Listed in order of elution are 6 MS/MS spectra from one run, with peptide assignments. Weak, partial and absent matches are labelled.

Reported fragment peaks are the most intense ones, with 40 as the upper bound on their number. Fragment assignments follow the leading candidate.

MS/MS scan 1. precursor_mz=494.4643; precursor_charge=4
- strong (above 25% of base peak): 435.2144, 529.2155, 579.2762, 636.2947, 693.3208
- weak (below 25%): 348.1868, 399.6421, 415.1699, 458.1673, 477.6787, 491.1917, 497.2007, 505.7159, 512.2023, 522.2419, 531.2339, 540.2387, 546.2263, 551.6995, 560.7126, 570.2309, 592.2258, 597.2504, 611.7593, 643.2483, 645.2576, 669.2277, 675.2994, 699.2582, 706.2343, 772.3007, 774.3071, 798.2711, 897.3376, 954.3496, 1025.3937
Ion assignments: 348.1868 is y3, 435.2144 is y4, 579.2762 is y6, 636.2947 is y7, 693.3208 is y8, 669.2277 is b6, 798.2711 is b7, 897.3376 is b8, 675.2994 is y8-H2O
Sequences that fit: {"MVGENNEVTANVGGGSSSNK and an aluminium ion in place of three protons (+23.958 Da), position not fixed by the fragments": "40%"}
Observed mass: 1973.828 Da

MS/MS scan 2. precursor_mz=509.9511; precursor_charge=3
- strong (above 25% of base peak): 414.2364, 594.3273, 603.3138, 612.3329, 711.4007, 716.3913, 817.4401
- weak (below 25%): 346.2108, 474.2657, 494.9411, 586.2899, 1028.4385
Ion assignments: 346.2108 is y3, 474.2657 is y4, 603.3138 is y5, 716.3913 is y6, 817.4401 is y7, 414.2364 is b4, 612.3329 is b6, 711.4007 is b7, 594.3273 is b6-H2O
Sequences that fit: {"N[+0.9840]GKIPTVTIEQAQK": "95%"}
Bond coverage: 7 of 13
Observed mass: 1526.831 Da

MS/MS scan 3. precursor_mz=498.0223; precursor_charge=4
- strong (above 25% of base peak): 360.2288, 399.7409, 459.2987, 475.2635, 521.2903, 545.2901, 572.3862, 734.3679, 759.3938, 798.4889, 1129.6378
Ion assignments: 360.2288 is y3, 459.2987 is y4, 572.3862 is y5, 798.4889 is y7, 399.7409 is y7++, 1129.6378 is y10
Sequences that fit: {"ELADTTTKPFSPEIVGKR": "90%"}
Bond coverage: 5 of 17
Observed mass: 1988.060 Da

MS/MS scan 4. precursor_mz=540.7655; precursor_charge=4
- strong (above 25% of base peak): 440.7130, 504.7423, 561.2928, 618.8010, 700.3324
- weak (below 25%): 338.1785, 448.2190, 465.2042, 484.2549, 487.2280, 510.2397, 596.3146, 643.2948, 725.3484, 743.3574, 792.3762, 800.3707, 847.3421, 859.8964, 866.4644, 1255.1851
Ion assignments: 338.1785 is y2, 440.7130 is y7++, 504.7423 is y8++, 561.2928 is y9++, 618.8010 is y10++, 700.3324 is y11++, 859.8964 is y14++, 792.3762 is y6-NH3, 596.3146 is b6-H2O, 448.2190 is internal KN[+0.9840]GF
Sequences that fit: {"EALKN[+0.9840]GFYDLQAARDEYR": "90%"}
Bond coverage: 7 of 17
Observed mass: 2159.033 Da

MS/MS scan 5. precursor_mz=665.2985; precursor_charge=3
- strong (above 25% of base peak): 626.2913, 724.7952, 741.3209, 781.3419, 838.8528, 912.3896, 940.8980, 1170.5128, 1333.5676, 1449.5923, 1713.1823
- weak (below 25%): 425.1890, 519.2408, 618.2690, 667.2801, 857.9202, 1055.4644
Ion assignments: 626.2913 is y5, 741.3209 is y6, 1055.4644 is y8, 1170.5128 is y9, 1333.5676 is y10, 667.2801 is y10++, 724.7952 is y11++, 781.3419 is y12++, 838.8528 is y13++, 912.3896 is y14++, 940.8980 is y15++, 519.2408 is y8-H2O++
Sequences that fit: {"IGFDLDYDEK[+57.0215]DSSYNR": "55%", "IGFDLDYDE[+57.0215]KDSSYNR": "20%"}
Observed mass: 1992.874 Da

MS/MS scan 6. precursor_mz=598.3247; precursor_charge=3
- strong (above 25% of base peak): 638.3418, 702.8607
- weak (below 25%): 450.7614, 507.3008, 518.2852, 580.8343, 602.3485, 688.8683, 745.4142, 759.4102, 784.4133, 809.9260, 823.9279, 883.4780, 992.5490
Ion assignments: 518.2852 is y4, 992.5490 is y8, 450.7614 is b7++, 507.3008 is b8++, 580.8343 is b9++, 638.3418 is b10++, 702.8607 is b11++, 759.4102 is b12++, 823.9279 is b13++, 784.4133 is b6-NH3, 883.4780 is b7-NH3
Sequences that fit: {"[+27.9949]-RRPYTVVLFDEIEK": "45%"}
Observed mass: 1791.952 Da

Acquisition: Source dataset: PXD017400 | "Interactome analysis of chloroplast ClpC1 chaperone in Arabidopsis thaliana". Sample source (organism): Arabidopsis thaliana. Experimental condition: material: rosette leaf, StrepTactin affinity eluate. Enzyme: trypsin. Data acquired on Q Exactive.